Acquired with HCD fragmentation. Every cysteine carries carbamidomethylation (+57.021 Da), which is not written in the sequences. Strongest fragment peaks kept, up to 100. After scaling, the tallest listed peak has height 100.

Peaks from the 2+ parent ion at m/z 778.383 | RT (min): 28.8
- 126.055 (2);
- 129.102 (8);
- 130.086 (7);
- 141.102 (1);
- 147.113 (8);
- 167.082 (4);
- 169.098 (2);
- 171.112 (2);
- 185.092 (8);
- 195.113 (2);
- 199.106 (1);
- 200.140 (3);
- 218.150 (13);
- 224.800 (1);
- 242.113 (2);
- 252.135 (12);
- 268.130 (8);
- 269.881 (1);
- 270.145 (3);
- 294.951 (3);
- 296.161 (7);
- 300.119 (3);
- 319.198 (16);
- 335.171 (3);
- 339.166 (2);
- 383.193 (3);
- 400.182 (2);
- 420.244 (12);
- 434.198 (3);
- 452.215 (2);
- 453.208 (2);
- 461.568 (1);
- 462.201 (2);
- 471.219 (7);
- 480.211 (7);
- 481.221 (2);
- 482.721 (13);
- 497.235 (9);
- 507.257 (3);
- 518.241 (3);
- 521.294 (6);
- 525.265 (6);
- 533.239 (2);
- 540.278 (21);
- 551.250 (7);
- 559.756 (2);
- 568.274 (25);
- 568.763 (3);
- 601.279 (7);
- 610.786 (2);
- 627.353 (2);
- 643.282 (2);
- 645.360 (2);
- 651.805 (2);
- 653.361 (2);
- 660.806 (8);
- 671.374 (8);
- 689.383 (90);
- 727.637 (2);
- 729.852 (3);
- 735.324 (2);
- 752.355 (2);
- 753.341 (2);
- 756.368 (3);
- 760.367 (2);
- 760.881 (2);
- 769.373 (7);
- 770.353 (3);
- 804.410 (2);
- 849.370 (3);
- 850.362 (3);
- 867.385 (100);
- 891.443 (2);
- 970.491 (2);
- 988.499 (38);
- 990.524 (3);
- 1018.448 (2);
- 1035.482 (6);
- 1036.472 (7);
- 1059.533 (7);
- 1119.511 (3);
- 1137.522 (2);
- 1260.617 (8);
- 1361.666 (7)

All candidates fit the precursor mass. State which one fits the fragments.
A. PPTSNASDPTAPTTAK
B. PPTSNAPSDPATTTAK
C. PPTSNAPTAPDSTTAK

B = PPTSNAPSDPATTTAK. Matched fragment ions of the b and y series: 16 for A, 21 for B and 15 for C.

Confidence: near certain
Peak assignments:
m/z 129.102: y1-H2O
m/z 130.086: y1-NH3
m/z 141.102: AP-CO internal
m/z 147.113: y1
m/z 167.082: PS-H2O internal
m/z 169.098: AP internal
m/z 171.112: PT-CO internal
m/z 185.092: PS internal
m/z 195.113: b2
m/z 199.106: PT internal
m/z 200.140: y2-H2O
m/z 218.150: y2
m/z 252.135: PAT-H2O internal
m/z 270.145: PAT internal
m/z 296.161: b3
m/z 300.119: PSD internal
m/z 319.198: y3
m/z 383.193: b4
m/z 400.182: PTSN internal
m/z 420.244: y4
m/z 471.219: PTSNA internal
m/z 480.211: b5-NH3
m/z 497.235: b5
m/z 521.294: y5
m/z 540.278: a6
m/z 551.250: b6-NH3
m/z 568.274: b6
m/z 671.374: y7-H2O
m/z 689.383: y7
m/z 729.852: y15++
m/z 752.355: b8
m/z 769.373: precursor-H2O++
m/z 804.410: y8
m/z 849.370: b9-H2O
m/z 850.362: b9-NH3
m/z 867.385: b9
m/z 891.443: y9
m/z 970.491: y10-H2O
m/z 988.499: y10
m/z 1018.448: b11-NH3
m/z 1035.482: b11
m/z 1059.533: y11
m/z 1260.617: y13
m/z 1361.666: y14